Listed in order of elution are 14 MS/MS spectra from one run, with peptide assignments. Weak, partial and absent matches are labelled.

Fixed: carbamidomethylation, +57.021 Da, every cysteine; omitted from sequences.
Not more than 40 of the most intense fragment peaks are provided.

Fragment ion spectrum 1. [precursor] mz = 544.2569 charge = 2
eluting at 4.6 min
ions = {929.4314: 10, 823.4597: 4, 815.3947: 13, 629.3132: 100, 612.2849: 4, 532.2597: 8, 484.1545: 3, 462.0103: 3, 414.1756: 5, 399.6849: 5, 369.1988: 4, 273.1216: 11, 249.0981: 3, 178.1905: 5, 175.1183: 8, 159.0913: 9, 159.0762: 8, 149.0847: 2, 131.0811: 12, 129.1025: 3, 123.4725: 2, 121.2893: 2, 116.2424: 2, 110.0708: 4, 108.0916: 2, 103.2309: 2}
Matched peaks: 175.1183 = y1 +R; 369.1988 = y3 +GH; 532.2597 = y4 +Y; 629.3132 = y5 +P; 815.3947 = y6 +W; 929.4314 = y7 +N; 159.0762 = b2 +SA; 273.1216 = b3 +N; 612.2849 = y5-NH3; 399.6849 = y6-NH3++; 131.0811 = a2; 110.0708 = imm. H; 159.0913 = imm. W
Best hit: SANWPYGHR 99%
Chemical formula: C49H66N16O13 | Calculated mass: 1086.4995 Da

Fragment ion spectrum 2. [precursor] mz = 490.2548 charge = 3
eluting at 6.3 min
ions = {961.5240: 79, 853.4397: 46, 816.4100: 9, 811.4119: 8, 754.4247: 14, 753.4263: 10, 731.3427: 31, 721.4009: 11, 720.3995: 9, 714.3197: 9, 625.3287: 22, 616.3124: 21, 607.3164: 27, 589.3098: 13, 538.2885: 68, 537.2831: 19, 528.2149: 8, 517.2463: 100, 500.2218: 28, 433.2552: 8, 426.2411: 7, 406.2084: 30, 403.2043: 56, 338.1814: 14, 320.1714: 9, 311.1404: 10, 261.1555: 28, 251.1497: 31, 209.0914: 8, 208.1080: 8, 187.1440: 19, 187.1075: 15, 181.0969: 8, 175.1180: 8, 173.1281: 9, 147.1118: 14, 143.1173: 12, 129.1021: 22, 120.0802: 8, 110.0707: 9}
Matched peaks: 175.1180 = y1 +R; 403.2043 = y4 +GGN; 517.2463 = y5 +N; 616.3124 = y6 +V; 731.3427 = y7 +D; 251.1497 = b2 +LH; 338.1814 = b3 +S; 625.3287 = b6 +ISS; 853.4397 = b8 +ID; 500.2218 = y5-NH3; 714.3197 = y7-NH3; 320.1714 = b3-H2O; 433.2552 = b4-H2O; 607.3164 = b6-H2O; 720.3995 = b7-H2O; 110.0707 = imm. H
Best hit: LHSISSIDVNGGNR 99%
Chemical formula: C60H101N21O22 | Calculated mass: 1467.7430 Da

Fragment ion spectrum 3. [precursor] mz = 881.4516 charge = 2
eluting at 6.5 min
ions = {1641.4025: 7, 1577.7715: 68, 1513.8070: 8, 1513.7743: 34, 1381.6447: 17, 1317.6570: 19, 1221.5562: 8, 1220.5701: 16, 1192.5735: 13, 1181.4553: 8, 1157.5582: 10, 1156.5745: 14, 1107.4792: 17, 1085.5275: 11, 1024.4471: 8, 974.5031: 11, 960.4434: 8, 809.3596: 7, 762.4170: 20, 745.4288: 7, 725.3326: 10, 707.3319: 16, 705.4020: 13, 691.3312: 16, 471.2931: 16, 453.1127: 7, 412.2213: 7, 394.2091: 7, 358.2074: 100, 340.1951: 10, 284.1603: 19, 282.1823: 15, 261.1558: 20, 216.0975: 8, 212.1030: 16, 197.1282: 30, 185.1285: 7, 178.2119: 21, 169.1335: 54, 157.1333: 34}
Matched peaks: 261.1558 = y2 +NK; 358.2074 = y3 +P; 471.2931 = y4 +L; 705.4020 = y6 +PH; 762.4170 = y7 +G; 1381.6447 = y12; 691.3312 = y12++; 1577.7715 = y14 +PV; 185.1285 = b2 +AI; 282.1823 = b3 +P; 340.1951 = y3-H2O; 974.5031 = y9-CH4SO; 1317.6570 = y12-CH4SO; 1513.7743 = y14-CH4SO; 157.1333 = a2; 169.1335 = int(PV-CO); 197.1282 = int(PV); 212.1030 = int(PN); 216.0975 = int(SQ); 284.1603 = int(PVS); 412.2213 = int(PVSQ)
Best hit: AIPVSQQM[Oxidation]EGPHLPNK 99%
Chemical formula: C76H124N22O24S | Calculated mass: 1760.8880 Da

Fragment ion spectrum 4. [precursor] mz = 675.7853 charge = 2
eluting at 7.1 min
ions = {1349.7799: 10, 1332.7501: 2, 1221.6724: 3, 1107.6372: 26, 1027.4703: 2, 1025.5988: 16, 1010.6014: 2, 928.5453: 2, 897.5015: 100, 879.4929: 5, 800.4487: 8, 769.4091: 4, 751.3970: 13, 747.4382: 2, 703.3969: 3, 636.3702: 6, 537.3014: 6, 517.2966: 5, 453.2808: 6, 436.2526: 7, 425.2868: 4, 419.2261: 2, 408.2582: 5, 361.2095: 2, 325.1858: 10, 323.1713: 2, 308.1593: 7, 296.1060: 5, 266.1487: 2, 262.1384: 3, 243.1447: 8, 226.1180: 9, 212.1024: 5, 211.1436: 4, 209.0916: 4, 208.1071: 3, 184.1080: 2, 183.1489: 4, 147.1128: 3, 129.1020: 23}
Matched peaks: 147.1128 = y1 +K; 537.3014 = y4 +QVY; 1027.4703 = y8; 129.1020 = y1-H2O; 296.1060 = a2
Best hit: CYCQAMQVYK 90%
Chemical formula: C57H87N15O17S3 | Calculated mass: 1349.5566 Da

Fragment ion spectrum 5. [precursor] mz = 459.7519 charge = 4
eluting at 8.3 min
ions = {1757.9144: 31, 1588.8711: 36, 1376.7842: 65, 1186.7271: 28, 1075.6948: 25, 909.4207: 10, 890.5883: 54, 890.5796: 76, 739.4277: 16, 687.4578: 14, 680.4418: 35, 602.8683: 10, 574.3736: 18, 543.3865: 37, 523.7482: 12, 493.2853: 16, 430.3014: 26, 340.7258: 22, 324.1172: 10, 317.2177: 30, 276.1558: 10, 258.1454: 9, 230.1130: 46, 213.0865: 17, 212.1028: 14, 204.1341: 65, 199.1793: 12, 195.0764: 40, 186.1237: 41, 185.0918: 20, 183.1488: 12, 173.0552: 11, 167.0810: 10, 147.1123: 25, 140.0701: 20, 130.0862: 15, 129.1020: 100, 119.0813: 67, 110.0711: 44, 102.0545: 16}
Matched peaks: 147.1123 = y1 +K; 204.1341 = y2 +G; 317.2177 = y3 +I; 430.3014 = y4 +L; 543.3865 = y5 +L; 680.4418 = y6 +H; 340.7258 = y6++; 890.5796 = y8 +PL; 1075.6948 = y10 +GK; 602.8683 = y11++ +E; 1376.7842 = y13 +GD; 739.4277 = y14++ +T; 493.2853 = y14+++; 230.1130 = b2 +TQ; 129.1020 = y1-H2O; 130.0862 = y1-NH3; 186.1237 = y2-H2O; 1186.7271 = y11-H2O; 1588.8711 = y15-H2O; 212.1028 = b2-H2O; 213.0865 = b2-NH3; 173.0552 = int(GD); 574.3736 = int(PLHLL); 687.4578 = int(PLHLLI); 102.0545 = imm. E; 110.0711 = imm. H
Best hit: TQETGDEGKPLHLLIGK 99%
Chemical formula: C80H134N22O27 | Calculated mass: 1834.9789 Da

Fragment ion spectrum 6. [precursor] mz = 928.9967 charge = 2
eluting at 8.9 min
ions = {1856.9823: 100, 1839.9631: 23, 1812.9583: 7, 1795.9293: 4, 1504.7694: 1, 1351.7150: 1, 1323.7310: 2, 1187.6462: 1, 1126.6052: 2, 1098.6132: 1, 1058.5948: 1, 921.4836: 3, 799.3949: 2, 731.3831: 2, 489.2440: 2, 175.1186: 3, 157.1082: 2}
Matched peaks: 175.1186 = y1 +R; 731.3831 = y7; 1058.5948 = y10 +LLT; 1187.6462 = y11 +E; 1504.7694 = y14 +TSE; 799.3949 = b7; 1126.6052 = b10 +LLT; 1351.7150 = b13 +PGA; 157.1082 = y1-H2O; 489.2440 = y4-NH3; 1098.6132 = a10; 1323.7310 = a13; 1856.9823 = parent
Best hit: RPVTSEELLTPGAPYAR 90%
Chemical formula: C82H133N23O26 | Calculated mass: 1855.9792 Da

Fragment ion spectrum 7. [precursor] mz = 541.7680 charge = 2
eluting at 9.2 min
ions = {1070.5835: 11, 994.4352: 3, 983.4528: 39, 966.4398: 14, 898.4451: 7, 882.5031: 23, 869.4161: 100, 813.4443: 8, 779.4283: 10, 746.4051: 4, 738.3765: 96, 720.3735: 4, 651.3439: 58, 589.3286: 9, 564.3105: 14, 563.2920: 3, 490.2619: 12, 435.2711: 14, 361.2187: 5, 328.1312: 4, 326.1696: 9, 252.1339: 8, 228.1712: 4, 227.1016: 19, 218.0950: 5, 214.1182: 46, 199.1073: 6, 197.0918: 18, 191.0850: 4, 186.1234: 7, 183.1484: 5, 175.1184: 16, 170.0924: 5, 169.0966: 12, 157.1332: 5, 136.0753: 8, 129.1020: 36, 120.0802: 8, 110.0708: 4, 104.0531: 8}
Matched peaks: 175.1184 = y1 +R; 435.2711 = y3 +FL; 564.3105 = y4 +E; 651.3439 = y5 +S; 738.3765 = y6 +S; 869.4161 = y7 +M; 983.4528 = y8 +N; 214.1182 = b2 +VN; 966.4398 = y8-NH3; 197.0918 = b2-NH3; 328.1312 = b3-NH3; 186.1234 = a2; 104.0531 = imm. M; 120.0802 = imm. F
Best hit: VNMSSEFLR 99%
Chemical formula: C46H75N13O15S | Calculated mass: 1081.5226 Da

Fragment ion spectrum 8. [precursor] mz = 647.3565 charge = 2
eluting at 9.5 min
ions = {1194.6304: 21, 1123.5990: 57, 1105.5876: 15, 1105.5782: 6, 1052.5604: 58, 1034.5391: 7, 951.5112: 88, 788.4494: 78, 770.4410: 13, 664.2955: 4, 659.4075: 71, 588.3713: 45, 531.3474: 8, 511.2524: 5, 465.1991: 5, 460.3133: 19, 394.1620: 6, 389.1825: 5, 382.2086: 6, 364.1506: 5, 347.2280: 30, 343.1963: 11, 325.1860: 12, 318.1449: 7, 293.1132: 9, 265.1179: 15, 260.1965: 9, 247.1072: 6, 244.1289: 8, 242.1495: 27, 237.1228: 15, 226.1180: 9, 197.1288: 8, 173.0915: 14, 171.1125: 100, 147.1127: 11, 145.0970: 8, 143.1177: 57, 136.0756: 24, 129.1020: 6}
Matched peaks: 147.1127 = y1 +K; 260.1965 = y2 +L; 347.2280 = y3 +S; 460.3133 = y4 +L; 531.3474 = y5 +A; 588.3713 = y6 +G; 659.4075 = y7 +A; 788.4494 = y8 +E; 951.5112 = y9 +Y; 1052.5604 = y10 +T; 1123.5990 = y11 +A; 1194.6304 = y12 +A; 171.1125 = b2 +VA; 242.1495 = b3 +A; 343.1963 = b4 +T; 129.1020 = y1-H2O; 770.4410 = y8-H2O; 1105.5876 = y11-H2O; 325.1860 = b4-H2O; 143.1177 = a2; 145.0970 = int(AT-CO); 173.0915 = int(AT); 226.1180 = int(AAT-H2O); 237.1228 = int(TY-CO); 244.1289 = int(AAT); 247.1072 = int(TY-H2O); 265.1179 = int(TY); 293.1132 = int(YE); 364.1506 = int(YEA); 394.1620 = int(TYE); 465.1991 = int(ATYE); 136.0756 = imm. Y
Best hit: VAATYEAGALSLK 99%
Chemical formula: C58H96N14O19 | Calculated mass: 1292.6976 Da

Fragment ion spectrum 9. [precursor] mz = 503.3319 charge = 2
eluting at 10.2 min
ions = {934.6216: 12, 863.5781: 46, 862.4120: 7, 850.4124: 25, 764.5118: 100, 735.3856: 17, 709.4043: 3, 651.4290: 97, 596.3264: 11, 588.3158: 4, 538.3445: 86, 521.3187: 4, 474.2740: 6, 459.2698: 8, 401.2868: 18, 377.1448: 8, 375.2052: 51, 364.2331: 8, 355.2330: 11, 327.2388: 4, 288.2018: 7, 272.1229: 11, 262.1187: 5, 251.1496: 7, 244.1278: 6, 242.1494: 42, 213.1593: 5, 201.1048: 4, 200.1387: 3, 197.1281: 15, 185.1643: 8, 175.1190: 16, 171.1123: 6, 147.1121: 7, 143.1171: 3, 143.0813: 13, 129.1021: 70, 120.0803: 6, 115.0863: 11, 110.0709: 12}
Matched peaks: 175.1190 = y1 +R; 288.2018 = y2 +L; 401.2868 = y3 +L; 538.3445 = y4 +H; 651.4290 = y5 +L; 764.5118 = y6 +L; 863.5781 = y7 +V; 934.6216 = y8 +A; 143.0813 = b2 +AA; 242.1494 = b3 +V; 355.2330 = b4 +L; 521.3187 = y4-NH3; 115.0863 = a2; 327.2388 = a4; 143.1171 = int(AV-CO); 171.1123 = int(AV); 185.1643 = int(VL-CO); 213.1593 = int(VL); 251.1496 = int(LH); 364.2331 = int(LLH); 110.0709 = imm. H
Best hit: AAVLLHLLR 99%
Chemical formula: C47H84N14O10 | Calculated mass: 1004.6495 Da

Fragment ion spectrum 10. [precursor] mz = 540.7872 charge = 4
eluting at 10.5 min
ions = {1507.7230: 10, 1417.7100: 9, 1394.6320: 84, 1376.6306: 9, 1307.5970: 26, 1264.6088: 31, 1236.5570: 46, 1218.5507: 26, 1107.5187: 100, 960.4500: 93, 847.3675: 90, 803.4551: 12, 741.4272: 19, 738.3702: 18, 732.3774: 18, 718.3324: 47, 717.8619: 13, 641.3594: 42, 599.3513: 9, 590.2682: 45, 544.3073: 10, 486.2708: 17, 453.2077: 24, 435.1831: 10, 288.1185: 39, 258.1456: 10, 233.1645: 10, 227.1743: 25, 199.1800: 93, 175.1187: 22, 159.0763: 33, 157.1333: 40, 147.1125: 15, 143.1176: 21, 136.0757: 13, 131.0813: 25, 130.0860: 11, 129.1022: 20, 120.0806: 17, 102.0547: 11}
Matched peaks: 147.1125 = y1 +K; 544.3073 = y5; 641.3594 = y6 +P; 732.3774 = b5; 129.1022 = y1-H2O; 130.0860 = y1-NH3; 258.1456 = y2-NH3; 1218.5507 = b10-NH3; 233.1645 = a2; 102.0547 = imm. E; 120.0806 = imm. F
Best hit: FLREWVESMGGKVPPATQK 60%

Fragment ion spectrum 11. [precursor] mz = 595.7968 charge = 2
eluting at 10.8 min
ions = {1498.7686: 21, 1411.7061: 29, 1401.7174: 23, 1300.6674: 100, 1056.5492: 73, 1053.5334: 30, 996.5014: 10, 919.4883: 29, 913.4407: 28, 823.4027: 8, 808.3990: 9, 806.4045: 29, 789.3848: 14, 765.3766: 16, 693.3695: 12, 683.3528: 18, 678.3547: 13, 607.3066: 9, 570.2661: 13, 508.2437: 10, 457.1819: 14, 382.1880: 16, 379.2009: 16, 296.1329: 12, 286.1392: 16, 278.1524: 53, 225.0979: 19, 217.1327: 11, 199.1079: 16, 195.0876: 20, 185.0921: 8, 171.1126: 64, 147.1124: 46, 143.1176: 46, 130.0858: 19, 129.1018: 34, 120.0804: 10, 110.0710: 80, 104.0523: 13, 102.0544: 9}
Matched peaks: 147.1124 = y1 +K; 278.1524 = y2 +M; 508.2437 = y4 +TE; 996.5014 = y8; 1053.5334 = y9 +G; 195.0876 = b2 +HG; 457.1819 = b4 +FD; 570.2661 = b5 +L; 683.3528 = b6 +L; 913.4407 = b8 +TE; 129.1018 = y1-H2O; 130.0858 = y1-NH3; 102.0544 = imm. E; 104.0523 = imm. M; 110.0710 = imm. H; 120.0804 = imm. F
Best hit: HGFDLLTEMK 99%
Chemical formula: C53H83N13O16S | Calculated mass: 1189.5801 Da

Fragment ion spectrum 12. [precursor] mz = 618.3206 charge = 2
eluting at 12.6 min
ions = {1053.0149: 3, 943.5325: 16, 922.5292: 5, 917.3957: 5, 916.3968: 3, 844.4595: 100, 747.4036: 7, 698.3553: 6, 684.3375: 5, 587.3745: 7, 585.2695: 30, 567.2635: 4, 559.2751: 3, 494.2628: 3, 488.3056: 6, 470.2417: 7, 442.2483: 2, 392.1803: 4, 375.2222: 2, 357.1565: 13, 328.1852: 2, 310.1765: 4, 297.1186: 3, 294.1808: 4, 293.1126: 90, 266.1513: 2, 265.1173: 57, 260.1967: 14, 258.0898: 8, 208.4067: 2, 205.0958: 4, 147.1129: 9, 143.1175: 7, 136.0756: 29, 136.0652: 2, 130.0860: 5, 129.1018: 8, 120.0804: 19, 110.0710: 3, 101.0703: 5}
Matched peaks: 147.1129 = y1 +K; 260.1967 = y2 +L; 375.2222 = y3 +D; 488.3056 = y4 +L; 587.3745 = y5 +V; 747.4036 = y6 +C; 844.4595 = y7 +P; 943.5325 = y8 +V; 293.1126 = b2 +YE; 392.1803 = b3 +V; 129.1018 = y1-H2O; 130.0860 = y1-NH3; 265.1173 = a2; 258.0898 = int(PC); 328.1852 = int(VLD); 357.1565 = int(VPC); 470.2417 = int(PCVL); 585.2695 = int(PCVLD); 698.3553 = int(PCVLDL); 136.0756 = imm. Y
Best hit: YEVPCVLDLK 99%
Chemical formula: C56H90N12O17S | Calculated mass: 1234.6268 Da

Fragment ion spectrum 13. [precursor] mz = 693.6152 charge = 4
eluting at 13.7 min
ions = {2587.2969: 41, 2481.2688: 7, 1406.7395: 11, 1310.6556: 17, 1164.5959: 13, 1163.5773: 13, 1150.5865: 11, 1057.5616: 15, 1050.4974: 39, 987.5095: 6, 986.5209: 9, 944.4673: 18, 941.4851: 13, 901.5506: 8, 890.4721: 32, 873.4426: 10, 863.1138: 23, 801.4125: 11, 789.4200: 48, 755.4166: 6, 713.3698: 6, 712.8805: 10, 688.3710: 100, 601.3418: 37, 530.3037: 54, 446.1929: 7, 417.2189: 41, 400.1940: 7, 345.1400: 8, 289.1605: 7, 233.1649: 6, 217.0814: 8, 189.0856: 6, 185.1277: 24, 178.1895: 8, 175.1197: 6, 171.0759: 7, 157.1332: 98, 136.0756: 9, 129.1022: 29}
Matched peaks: 175.1197 = y1 +R; 289.1605 = y2 +N; 417.2189 = y3 +Q; 530.3037 = y4 +I; 601.3418 = y5 +A; 688.3710 = y6 +S; 789.4200 = y7 +T; 890.4721 = y8 +T; 1050.4974 = y9 +C; 1163.5773 = y10 +I; 1310.6556 = y11 +F; 801.4125 = y13++ +YK; 2587.2969 = y22; 863.1138 = y22+++; 185.1277 = b2 +AI; 944.4673 = b9; 1057.5616 = b10 +L; 941.4851 = b16++; 400.1940 = y3-NH3; 873.4426 = y8-NH3; 157.1332 = a2; 171.0759 = int(TS-H2O); 189.0856 = int(TS); 217.0814 = int(SE); 345.1400 = int(SEQ); 136.0756 = imm. Y
Best hit: AISEQTGKELLYKFICTTSAIQNR 99%
Chemical formula: C121H199N33O39S | Calculated mass: 2770.4324 Da

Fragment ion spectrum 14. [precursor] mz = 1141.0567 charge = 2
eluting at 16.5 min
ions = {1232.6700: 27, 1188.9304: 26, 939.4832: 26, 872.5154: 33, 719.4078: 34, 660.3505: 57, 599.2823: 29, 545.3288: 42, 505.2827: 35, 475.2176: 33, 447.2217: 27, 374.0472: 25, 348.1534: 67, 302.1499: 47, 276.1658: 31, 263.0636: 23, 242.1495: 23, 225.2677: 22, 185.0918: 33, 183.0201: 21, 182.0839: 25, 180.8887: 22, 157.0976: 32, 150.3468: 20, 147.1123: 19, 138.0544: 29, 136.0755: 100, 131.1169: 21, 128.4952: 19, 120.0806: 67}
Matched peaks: 147.1123 = y1 +K; 505.2827 = y4 +NMI; 719.4078 = y6 +TL; 1232.6700 = y11; 185.0918 = b2 +SP; 348.1534 = b3 +Y; 447.2217 = b4 +V; 157.0976 = a2; 242.1495 = int(GAI); 475.2176 = int(PYVD); 136.0755 = imm. Y
Best hit: SPYVDDMGAIGDEVITLNMIK 90%
Chemical formula: C99H161N23O34S2 | Calculated mass: 2280.1018 Da

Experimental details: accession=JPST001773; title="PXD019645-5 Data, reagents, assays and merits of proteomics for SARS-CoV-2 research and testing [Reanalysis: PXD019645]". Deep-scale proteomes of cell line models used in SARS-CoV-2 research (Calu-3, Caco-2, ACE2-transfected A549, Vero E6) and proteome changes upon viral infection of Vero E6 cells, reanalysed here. Proteolytic enzyme: trypsin. The peptides were measured on Orbitrap Fusion Lumos.